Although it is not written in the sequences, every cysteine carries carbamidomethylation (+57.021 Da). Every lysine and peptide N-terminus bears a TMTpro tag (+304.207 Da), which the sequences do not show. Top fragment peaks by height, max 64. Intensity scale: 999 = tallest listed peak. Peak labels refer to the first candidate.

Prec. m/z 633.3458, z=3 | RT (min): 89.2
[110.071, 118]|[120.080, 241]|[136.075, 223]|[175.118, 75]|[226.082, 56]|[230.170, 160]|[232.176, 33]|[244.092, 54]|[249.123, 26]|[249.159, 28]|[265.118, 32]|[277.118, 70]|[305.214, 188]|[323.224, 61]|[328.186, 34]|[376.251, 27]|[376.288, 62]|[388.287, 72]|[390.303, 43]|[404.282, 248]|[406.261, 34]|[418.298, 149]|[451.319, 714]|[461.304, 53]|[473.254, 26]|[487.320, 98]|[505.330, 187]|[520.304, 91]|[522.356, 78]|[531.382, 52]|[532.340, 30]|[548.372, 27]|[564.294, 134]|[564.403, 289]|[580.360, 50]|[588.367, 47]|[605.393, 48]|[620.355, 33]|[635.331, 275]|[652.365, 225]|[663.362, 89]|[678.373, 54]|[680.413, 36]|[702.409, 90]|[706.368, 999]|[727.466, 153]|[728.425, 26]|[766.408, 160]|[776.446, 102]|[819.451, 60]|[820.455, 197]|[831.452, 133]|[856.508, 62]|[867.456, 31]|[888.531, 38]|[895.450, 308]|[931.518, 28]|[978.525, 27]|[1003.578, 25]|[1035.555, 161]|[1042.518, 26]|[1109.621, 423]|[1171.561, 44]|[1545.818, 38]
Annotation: {"451.319": "y1", "564.403": "y2", "727.466": "y3", "856.508": "y4", "1003.578": "y5", "404.282": "b1", "505.330": "b2", "652.365": "b3", "766.408": "b4", "895.450": "b5", "1042.518": "b6", "1171.561": "b7", "487.320": "b2-H2O", "588.367": "b3-CH4SO", "702.409": "b4-CH4SO", "831.452": "b5-CH4SO", "978.525": "b6-CH4SO", "376.288": "a1", "867.456": "a5", "120.080": "immonium F", "136.075": "immonium Y", "305.214": "intact tag"}
Best match: VTM[Oxidation]NEFEYLK
Confidence: secure, 99%
Error: +0.2 ppm; Share of listed intensity explained: 46%; Cleavages seen: 9 of 9; Organism: Mus musculus

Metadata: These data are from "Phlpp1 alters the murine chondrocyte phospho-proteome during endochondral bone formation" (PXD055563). Sample from Mus musculus. Experimental condition: material: chondrocytes; extract: total protein (unenriched); fraction: 03. The proteins underwent trypsin digestion. Spectra were acquired on Orbitrap Fusion Lumos.